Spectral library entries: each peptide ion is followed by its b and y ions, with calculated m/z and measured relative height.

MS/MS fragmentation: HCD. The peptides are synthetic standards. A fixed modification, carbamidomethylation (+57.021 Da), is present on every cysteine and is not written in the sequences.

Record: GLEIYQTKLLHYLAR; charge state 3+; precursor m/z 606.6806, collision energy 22
Peak: 703.401 / 100 [y11²⁺]
Peak: 824.464 / 81 [y13²⁺]
Peak: 759.943 / 58 [y12²⁺]
Peak: 171.113 / 42 [b2]
Peak: 300.155 / 39 [b3]
Peak: 621.870 / 25 [y10²⁺]
Peak: 659.362 / 19 [y5]
Peak: 330.185 / 16 [y5²⁺]
Peak: 557.840 / 16 [y9²⁺]
Peak: 522.303 / 15 [y4]
Peak: 648.869 / 13 [b11²⁺]
Peak: 413.239 / 12 [b4]
Peak: 443.269 / 6 [y7²⁺]
Peak: 730.401 / 6 [b12²⁺]
Peak: 386.727 / 5 [y6²⁺]
Peak: 576.303 / 5 [b5]
Peak: 1159.672 / 5 [b10]
Peak: 175.119 / 4 [y1]
Peak: 580.340 / 4 [b10²⁺]
Peak: 359.240 / 3 [y3]
Peak: 822.461 / 3 [b14²⁺]
Peak: 1046.588 / 3 [b9]
Peak: 933.504 / 2 [b8]

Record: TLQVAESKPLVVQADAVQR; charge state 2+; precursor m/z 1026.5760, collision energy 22
Peak: 1195.679 / 100 [y11]
Peak: 857.473 / 20 [b8]
Peak: 642.346 / 19 [b6]
Peak: 1410.806 / 18 [y13]
Peak: 919.510 / 17 [y17²⁺]
Peak: 473.283 / 16 [y4]
Peak: 729.378 / 16 [b7]
Peak: 886.474 / 14 [y8]
Peak: 1579.869 / 12 [b15]
Peak: 513.303 / 11 [b5]
Peak: 1323.774 / 11 [y12]
Peak: 343.198 / 10 [b3]
Peak: 787.406 / 10 [y7]
Peak: 1539.849 / 9 [y14]
Peak: 805.947 / 8 [y15²⁺]
Peak: 1610.886 / 8 [y15]
Peak: 442.266 / 7 [b4]
Peak: 855.481 / 7 [y16²⁺]
Peak: 1166.678 / 7 [b11]
Peak: 985.543 / 5 [y9]
Peak: 1265.746 / 5 [b12]
Peak: 659.347 / 4 [y6]
Peak: 175.119 / 3 [y1]
Peak: 303.178 / 3 [y2]
Peak: 705.907 / 3 [y13²⁺]
Peak: 770.428 / 3 [y14²⁺]
Peak: 588.310 / 2 [y5]
Peak: 1067.609 / 2 [b10]

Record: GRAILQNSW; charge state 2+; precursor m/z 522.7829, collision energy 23
Peak: 840.469 / 100 [b8]
Peak: 205.097 / 65 [y1]
Peak: 639.394 / 56 [b6]
Peak: 420.738 / 49 [b8²⁺]
Peak: 753.437 / 49 [b7]
Peak: 511.335 / 41 [b5]
Peak: 292.129 / 39 [y2]
Peak: 398.251 / 26 [b4]
Peak: 406.172 / 15 [y3]
Peak: 534.231 / 13 [y4]
Peak: 377.222 / 11 [b7²⁺]
Peak: 647.315 / 9 [y5]
Peak: 320.200 / 4 [b6²⁺]
Peak: 214.130 / 3 [b2]
Peak: 285.167 / 2 [b3]
Peak: 831.436 / 1 [y7]

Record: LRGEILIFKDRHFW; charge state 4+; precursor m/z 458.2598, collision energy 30
Peak: 456.257 / 100 [b4]
Peak: 569.341 / 89 [b5]
Peak: 574.804 / 80 [y8²⁺]
Peak: 518.262 / 77 [y7²⁺]
Peak: 631.346 / 32 [y9²⁺]
Peak: 682.425 / 27 [b6]
Peak: 444.727 / 17 [y6²⁺]
Peak: 205.097 / 15 [y1]
Peak: 352.166 / 14 [y2]
Peak: 888.448 / 14 [y6]
Peak: 760.353 / 12 [y5]
Peak: 1035.516 / 10 [y7]
Peak: 645.326 / 6 [y4]
Peak: 228.632 / 5 [b4²⁺]
Peak: 383.538 / 4 [y8³⁺]
Peak: 421.233 / 4 [y9³⁺]
Peak: 270.192 / 3 [b2]
Peak: 285.174 / 2 [b5²⁺]
Peak: 327.214 / 2 [b3]
Peak: 341.716 / 2 [b6²⁺]
Peak: 489.224 / 2 [y3]
Peak: 542.647 / 2 [b13³⁺]
Peak: 572.983 / 2 [y13³⁺]
Peak: 687.888 / 2 [y10²⁺]
Peak: 795.509 / 2 [b7]
Peak: 671.404 / 1 [b11²⁺]
Peak: 739.933 / 1 [b12²⁺]

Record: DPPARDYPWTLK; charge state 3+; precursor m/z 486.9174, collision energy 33
Peak: 623.833 / 100 [y10²⁺]
Peak: 147.113 / 16 [y1]
Peak: 260.197 / 11 [y2]
Peak: 575.306 / 9 [y9²⁺]
Peak: 213.087 / 8 [b2]
Peak: 361.245 / 8 [y3]
Peak: 644.377 / 7 [y5]
Peak: 322.692 / 3 [y5²⁺]
Peak: 547.324 / 3 [y4]
Peak: 672.359 / 3 [y11²⁺]
Peak: 537.278 / 2 [b5]
Peak: 807.440 / 2 [y6]
Peak: 269.143 / 1 [b5²⁺]

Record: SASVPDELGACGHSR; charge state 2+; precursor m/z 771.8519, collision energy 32
Peak: 1198.527 / 100 [y11]
Peak: 599.767 / 46 [y11²⁺]
Peak: 744.321 / 25 [y7]
Peak: 246.108 / 23 [b3]
Peak: 857.405 / 14 [y8]
Peak: 986.447 / 13 [y9]
Peak: 159.076 / 10 [b2]
Peak: 1101.474 / 7 [y10]
Peak: 616.262 / 5 [y5]
Peak: 687.299 / 5 [y6]
Peak: 456.231 / 4 [y4]
Peak: 175.119 / 3 [y1]
Peak: 649.301 / 3 [y12²⁺]
Peak: 262.151 / 2 [y2]
Peak: 345.177 / 2 [b4]
Peak: 493.727 / 2 [y9²⁺]
Peak: 551.241 / 2 [y10²⁺]

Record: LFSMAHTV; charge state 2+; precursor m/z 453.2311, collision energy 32
Peak: 645.302 / 100 [y6]
Peak: 356.193 / 59 [y3]
Peak: 110.071 / 53 [imm H]
Peak: 261.160 / 34 [b2]
Peak: 792.371 / 32 [y7]
Peak: 427.230 / 20 [y4]
Peak: 558.270 / 14 [y5]
Peak: 219.134 / 8 [y2]
Peak: 348.192 / 4 [b3]
Peak: 118.086 / 3 [y1]

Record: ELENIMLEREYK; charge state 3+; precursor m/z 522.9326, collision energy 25
Peak: 662.832 / 100 [y10²⁺]
Peak: 484.747 / 97 [y7²⁺]
Peak: 598.311 / 89 [y9²⁺]
Peak: 541.289 / 43 [y8²⁺]
Peak: 419.227 / 33 [y6²⁺]
Peak: 310.176 / 16 [y2]
Peak: 599.304 / 11 [b5]
Peak: 362.685 / 8 [y5²⁺]
Peak: 719.374 / 7 [y11²⁺]
Peak: 243.134 / 6 [b2]
Peak: 837.446 / 5 [y6]
Peak: 968.487 / 5 [y7]
Peak: 724.362 / 4 [y5]
Peak: 147.113 / 3 [y1]
Peak: 595.320 / 3 [y4]
Peak: 298.164 / 2 [y4²⁺]

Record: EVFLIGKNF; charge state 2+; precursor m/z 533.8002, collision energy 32
Peak: 465.246 / 100 [y4]
Peak: 578.330 / 81 [y5]
Peak: 229.118 / 71 [b2]
Peak: 376.187 / 43 [b3]
Peak: 838.482 / 35 [y7]
Peak: 280.129 / 33 [y2]
Peak: 166.086 / 29 [y1]
Peak: 691.414 / 26 [y6]
Peak: 408.224 / 23 [y3]
Peak: 489.271 / 15 [b4]
Peak: 901.514 / 4 [b8]

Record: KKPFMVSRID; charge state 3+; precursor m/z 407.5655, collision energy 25
Peak: 490.262 / 100 [y4]
Peak: 589.330 / 76 [y5]
Peak: 295.169 / 12 [y5²⁺]
Peak: 632.359 / 11 [b5]
Peak: 720.371 / 9 [y6]
Peak: 546.797 / 8 [y9²⁺]
Peak: 316.683 / 7 [b5²⁺]
Peak: 366.217 / 5 [b6²⁺]
Peak: 403.230 / 5 [y3]
Peak: 129.102 / 4 [b2²⁺]
Peak: 482.750 / 4 [y8²⁺]
Peak: 501.318 / 4 [b4]
Peak: 134.045 / 3 [y1]
Peak: 360.689 / 3 [y6²⁺]
Peak: 251.163 / 2 [b4²⁺]
Peak: 257.197 / 2 [b2]
Peak: 487.784 / 2 [b8²⁺]
Peak: 544.326 / 2 [b9²⁺]
Peak: 245.635 / 1 [y4²⁺]
Peak: 247.129 / 1 [y2]

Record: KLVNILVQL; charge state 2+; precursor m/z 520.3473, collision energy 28
Peak: 681.466 / 100 [b6]
Peak: 780.534 / 96 [b7]
Peak: 568.382 / 67 [b5]
Peak: 260.160 / 40 [y2]
Peak: 908.593 / 31 [b8]
Peak: 132.102 / 28 [y1]
Peak: 341.237 / 22 [b6²⁺]
Peak: 390.771 / 11 [b7²⁺]
Peak: 359.229 / 7 [y3]
Peak: 455.298 / 7 [b4]
Peak: 472.313 / 3 [y4]
Peak: 454.800 / 2 [b8²⁺]
Peak: 284.694 / 1 [b5²⁺]

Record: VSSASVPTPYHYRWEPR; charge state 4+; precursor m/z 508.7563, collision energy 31
Peak: 751.370 / 100 [y11²⁺]
Peak: 652.320 / 53 [y9²⁺]
Peak: 272.172 / 26 [y2]
Peak: 844.421 / 10 [y13²⁺]
Peak: 187.108 / 9 [b2]
Peak: 702.844 / 9 [y10²⁺]
Peak: 501.249 / 8 [y11³⁺]
Peak: 435.216 / 7 [y9³⁺]
Peak: 800.905 / 4 [y12²⁺]
Peak: 522.262 / 3 [y7²⁺]
Peak: 603.794 / 3 [y8²⁺]
Peak: 879.939 / 3 [y14²⁺]
Peak: 175.119 / 2 [y1]
Peak: 432.209 / 2 [b5]
Peak: 531.277 / 1 [b6]

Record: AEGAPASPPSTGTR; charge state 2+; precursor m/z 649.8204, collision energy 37
Peak: 258.108 / 100 [b3]
Peak: 970.495 / 88 [y10]
Peak: 715.373 / 72 [y7]
Peak: 802.405 / 39 [y8]
Peak: 358.190 / 38 [y7²⁺]
Peak: 201.087 / 36 [b2]
Peak: 618.321 / 28 [y6]
Peak: 873.442 / 20 [y9]
Peak: 485.751 / 9 [y10²⁺]
Peak: 329.146 / 8 [b4]
Peak: 521.268 / 6 [y5]
Peak: 1098.554 / 6 [y12]
Peak: 175.119 / 5 [y1]
Peak: 333.188 / 3 [y3]
Peak: 401.706 / 3 [y8²⁺]
Peak: 434.236 / 3 [y4]
Peak: 426.198 / 2 [b5]
Peak: 584.267 / 1 [b7]
Peak: 1041.532 / 1 [y11]

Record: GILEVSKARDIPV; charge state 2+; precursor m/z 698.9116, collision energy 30
Peak: 215.139 / 100 [y2]
Peak: 885.515 / 48 [y8]
Peak: 1182.684 / 42 [b11]
Peak: 984.584 / 28 [y9]
Peak: 535.304 / 25 [b10²⁺]
Peak: 613.859 / 24 [y11²⁺]
Peak: 284.197 / 20 [b3]
Peak: 413.239 / 20 [b4]
Peak: 1113.626 / 19 [y10]
Peak: 591.846 / 18 [b11²⁺]
Peak: 670.388 / 15 [y6]
Peak: 171.113 / 11 [b2]
Peak: 798.483 / 11 [y7]
Peak: 1069.600 / 11 [b10]
Peak: 557.317 / 9 [y10²⁺]
Peak: 599.351 / 9 [y5]
Peak: 492.795 / 8 [y9²⁺]
Peak: 640.372 / 6 [b12²⁺]
Peak: 1226.710 / 6 [y11]
Peak: 118.086 / 4 [y1]
Peak: 328.223 / 4 [y3]
Peak: 512.308 / 4 [b5]
Peak: 443.261 / 3 [y8²⁺]